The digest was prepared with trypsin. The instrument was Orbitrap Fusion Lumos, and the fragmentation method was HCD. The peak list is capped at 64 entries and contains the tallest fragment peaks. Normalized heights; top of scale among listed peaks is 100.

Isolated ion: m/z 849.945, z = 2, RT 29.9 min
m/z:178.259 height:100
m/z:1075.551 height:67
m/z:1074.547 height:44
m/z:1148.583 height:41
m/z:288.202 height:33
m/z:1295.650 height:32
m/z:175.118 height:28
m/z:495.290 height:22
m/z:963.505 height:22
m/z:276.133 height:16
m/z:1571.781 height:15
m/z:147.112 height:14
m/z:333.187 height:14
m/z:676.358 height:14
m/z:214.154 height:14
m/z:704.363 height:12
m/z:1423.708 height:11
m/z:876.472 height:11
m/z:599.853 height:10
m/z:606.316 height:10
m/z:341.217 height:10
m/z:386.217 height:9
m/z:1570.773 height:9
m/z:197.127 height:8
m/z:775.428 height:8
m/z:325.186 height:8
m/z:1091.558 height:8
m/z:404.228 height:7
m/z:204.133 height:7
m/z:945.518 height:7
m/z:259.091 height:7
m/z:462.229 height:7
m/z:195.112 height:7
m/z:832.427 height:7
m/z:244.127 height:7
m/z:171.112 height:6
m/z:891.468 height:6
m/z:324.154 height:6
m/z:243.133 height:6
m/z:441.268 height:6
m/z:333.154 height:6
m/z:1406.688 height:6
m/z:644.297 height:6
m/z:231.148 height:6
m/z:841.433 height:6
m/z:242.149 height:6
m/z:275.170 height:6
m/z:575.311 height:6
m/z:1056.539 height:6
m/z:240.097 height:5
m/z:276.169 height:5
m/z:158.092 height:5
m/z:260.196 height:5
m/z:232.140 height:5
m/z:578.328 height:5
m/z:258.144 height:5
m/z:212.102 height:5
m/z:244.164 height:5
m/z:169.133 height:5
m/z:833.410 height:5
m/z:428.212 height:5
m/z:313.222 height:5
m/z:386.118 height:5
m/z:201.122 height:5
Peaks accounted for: 158.092 -> y1-NH3+; 175.118 -> y1+; 232.140 -> y2+; 276.169 -> b2+; 333.154 -> internal QFG; 333.187 -> y3+; 386.217 -> b3-H2O+; 404.228 -> b3+; 462.229 -> y4+; 575.311 -> y5+; 676.358 -> y6+; 775.428 -> y7+; 841.433 -> precursor-NH3++; 876.472 -> y8+; 963.505 -> y9+; 1074.547 -> y10-NH3+; 1091.558 -> y10+; 1148.583 -> y11+; 1295.650 -> y12+; 1406.688 -> y13-NH3+; 1423.708 -> y13+; 1570.773 -> y14+; 1571.781 -> y14+ isotope
Call: KFQFGQSTVTLETGR
ID confidence: very high, 99%
Other contenders: none
PTMs: none | Elemental formula: C75H119N21O24 | Calculated mass: 1697.8737 Da | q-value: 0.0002